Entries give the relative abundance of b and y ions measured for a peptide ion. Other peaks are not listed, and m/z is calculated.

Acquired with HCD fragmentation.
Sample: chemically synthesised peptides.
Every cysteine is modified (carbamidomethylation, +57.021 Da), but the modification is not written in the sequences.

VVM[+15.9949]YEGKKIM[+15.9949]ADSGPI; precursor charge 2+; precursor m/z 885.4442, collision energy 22
229.155  100 "y2+"
286.176  23 "y3+"
346.180  23 "b3+"
373.208  53 "y4+"
638.285  20 "b5+"
699.344  88 "b12++"
706.308  27 "y7+"
742.860  35 "b13++"
771.371  84 "b14++"
786.376  100 "y14++"
835.910  22 "y15++"
1075.582  21 "y10+"
1397.680  26 "b12+"
1541.734  23 "b14+"

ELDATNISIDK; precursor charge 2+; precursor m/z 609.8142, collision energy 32
147.113  16 "y1+"
243.134  15 "b2+"
262.140  46 "y2+"
345.195  1 "y6++"
358.161  8 "b3+"
375.224  21 "y3+"
395.719  2 "y7++"
431.237  1 "y8++"
462.256  84 "y4+"
530.246  1 "b5+"
575.340  29 "y5+"
689.383  57 "y6+"
757.373  1 "b7+"
790.430  83 "y7+"
861.468  45 "y8+"
976.495  100 "y9+"
1089.579  3 "y10+"

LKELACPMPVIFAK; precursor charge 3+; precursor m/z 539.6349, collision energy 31
147.113  3 "y1+"
183.113  1 "y3++"
218.150  4 "y2+"
242.186  2 "b2+"
278.179  1 "b5++"
337.715  17 "y6++"
358.194  11 "b6++"
365.218  15 "y3+"
371.229  1 "b3+"
403.236  1 "y7++"
406.720  10 "b7++"
451.762  5 "y8++"
472.241  1 "b8++"
478.302  12 "y4+"
484.313  2 "b4+"
531.777  2 "y9++"
555.350  6 "b5+"
570.301  1 "b10++"
577.371  5 "y5+"
674.424  100 "y6+"
715.381  29 "b6+"
752.407  1 "y13++"
805.464  3 "y7+"
812.433  1 "b7+"
902.517  13 "y8+"
943.474  3 "b8+"
1062.547  1 "y9+"
1133.585  1 "y10+"
1139.595  1 "b10+"

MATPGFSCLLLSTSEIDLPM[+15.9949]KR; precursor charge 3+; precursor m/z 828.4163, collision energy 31
175.119  13 "y1+"
203.085  55 "b2+"
274.155  11 "y4++"
304.133  37 "b3+"
330.697  14 "y5++"
388.210  6 "y6++"
444.752  10 "y7++"
509.273  2 "y8++"
547.302  42 "y4+"
552.790  10 "y9++"
603.313  7 "y10++"
605.275  2 "b6+"
646.829  16 "y11++"
660.386  34 "y5+"
703.371  15 "y12++"
759.913  14 "y13++"
775.413  55 "y6+"
816.455  9 "y14++"
896.471  13 "y15++"
939.987  27 "y16++"
1013.521  15 "y17++"
1017.540  13 "y8+"
1042.032  24 "y18++"
1090.558  100 "y19++"
1104.572  20 "y9+"
1141.082  9 "y20++"
1176.601  4 "y21++"
1191.590  3 "b11+"
1205.620  16 "y10+"
1292.651  38 "y11+"
1405.736  19 "y12+"
1518.820  7 "y13+"
1631.904  3 "y14+"

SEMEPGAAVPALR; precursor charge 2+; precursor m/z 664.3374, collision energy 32
175.119  3 "y1+"
217.082  33 "b2+"
288.203  1 "y2+"
348.122  13 "b3+"
359.240  1 "y3+"
426.259  25 "y9++"
456.293  20 "y4+"
477.165  5 "b4+"
490.780  1 "y10++"
555.361  6 "y5+"
626.398  10 "y6+"
631.239  1 "b6+"
697.436  5 "y7+"
702.276  1 "b7+"
754.457  11 "y8+"
773.313  1 "b8+"
851.510  100 "y9+"
872.382  1 "b9+"
980.552  6 "y10+"
1111.593  3 "y11+"

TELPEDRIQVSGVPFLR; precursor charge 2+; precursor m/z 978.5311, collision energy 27
175.119  22 "y1+"
231.098  8 "b2+"
532.324  13 "y4+"
636.383  81 "y11++"
693.896  25 "y12++"
806.944  6 "y14++"
863.486  100 "y15++"
1424.738  15 "b13+"
1781.943  11 "b16+"

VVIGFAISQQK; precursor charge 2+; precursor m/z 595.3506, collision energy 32
147.113  29 "y1+"
199.144  100 "b2+"
275.171  15 "y2+"
312.228  7 "b3+"
369.250  7 "b4+"
403.230  13 "y3+"
411.229  9 "y7++"
490.262  54 "y4+"
496.282  12 "y9++"
587.355  5 "b6+"
603.346  38 "y5+"
674.383  46 "y6+"
821.452  30 "y7+"
878.473  100 "y8+"
991.557  77 "y9+"

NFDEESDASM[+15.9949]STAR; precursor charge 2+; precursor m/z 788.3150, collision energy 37
175.119  66 "y1+"
262.119  75 "b2+"
434.236  62 "y4+"
668.303  76 "y6+"
739.340  72 "y7+"
854.367  58 "y8+"
941.399  100 "y9+"
1199.484  47 "y11+"

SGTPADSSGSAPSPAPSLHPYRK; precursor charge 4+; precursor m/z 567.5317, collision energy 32
145.061  5 "b2+"
147.113  1 "y1+"
246.108  14 "b3+"
282.169  1 "y4++"
303.214  1 "y2+"
350.698  2 "y5++"
389.221  14 "y10+++"
407.240  3 "y6++"
414.198  2 "b5+"
418.231  2 "y11+++"
450.582  27 "y12+++"
450.756  2 "y7++"
466.277  2 "y3+"
474.261  2 "y13+++"
499.283  57 "y8++"
529.225  3 "b6+"
534.801  11 "y9++"
551.290  1 "y16+++"
563.330  29 "y4+"
583.327  100 "y10++"
616.257  2 "b7+"
626.844  34 "y11++"
674.673  6 "y20+++"
675.370  67 "y12++"
700.389  11 "y5+"
703.289  1 "b8+"
710.888  4 "y13++"
754.404  2 "y14++"
760.311  2 "b9+"
782.915  3 "y15++"
813.473  2 "y6+"
826.431  2 "y16++"
847.343  5 "b10+"
869.947  2 "y17++"
918.380  2 "b11+"
927.461  2 "y18++"
997.558  24 "y8+"
1068.595  3 "y9+"
1165.648  5 "y10+"
1252.680  1 "y11+"
1349.732  1 "y12+"

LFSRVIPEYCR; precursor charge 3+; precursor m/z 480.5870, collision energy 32
175.119  14 "y1+"
252.650  6 "b4++"
261.160  6 "b2+"
302.184  4 "b5++"
335.150  6 "y2+"
362.658  29 "y5++"
498.213  42 "y3+"
504.293  31 "b4+"
546.785  1 "y8++"
590.301  66 "y9++"
603.361  48 "b5+"
627.255  31 "y4+"
663.835  68 "y10++"
716.445  26 "b6+"
724.308  100 "y5+"
837.392  3 "y6+"
936.461  3 "y7+"
942.541  1 "b8+"

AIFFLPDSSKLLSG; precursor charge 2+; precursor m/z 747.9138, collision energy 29
163.071  8 "y2+"
185.128  17 "b2+"
276.155  2 "y3+"
332.197  47 "b3+"
452.243  8 "y9++"
479.265  42 "b4+"
508.785  4 "y10++"
517.334  4 "y5+"
592.349  9 "b5+"
604.366  2 "y6+"
655.853  1 "y12++"
691.398  6 "y7+"
806.425  3 "y8+"
903.478  100 "y9+"
978.493  1 "b9+"
1016.562  16 "y10+"
1106.588  2 "b10+"
1163.631  9 "y11+"
1219.672  6 "b11+"
1310.699  5 "y12+"
1332.756  5 "b12+"

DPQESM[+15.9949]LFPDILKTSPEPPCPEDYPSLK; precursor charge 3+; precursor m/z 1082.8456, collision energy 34
147.113  22 "y1+"
213.087  40 "b2+"
260.197  16 "y2+"
341.146  45 "b3+"
444.282  81 "y4+"
470.188  44 "b4+"
557.220  17 "b5+"
607.345  68 "y5+"
651.805  53 "y11++"
704.256  16 "b6+"
722.372  10 "y6+"
817.340  33 "b7+"
948.467  48 "y8+"
964.408  33 "b8+"
1205.551  32 "y10+"
1302.604  100 "y11+"
1528.699  29 "y13+"
1615.731  10 "y14+"